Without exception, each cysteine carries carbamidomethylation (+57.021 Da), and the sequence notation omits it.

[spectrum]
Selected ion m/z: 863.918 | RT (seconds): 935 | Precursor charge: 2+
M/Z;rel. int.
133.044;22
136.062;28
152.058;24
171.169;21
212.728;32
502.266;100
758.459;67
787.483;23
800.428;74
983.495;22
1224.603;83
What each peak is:
ion	m/z
y8	983.495
y11 +PGS	1224.603
immonium C(cam)	133.044
Candidate peptides:
  LTCQPGSPECKPQPK (60%)
Precursor neutral mass: 1725.821 Da

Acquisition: The sample was taken from Brucella abortus. Recorded for this sample: strain: 104-M; material: cells. Proteins were digested with trypsin. Acquisition instrument: Q Exactive.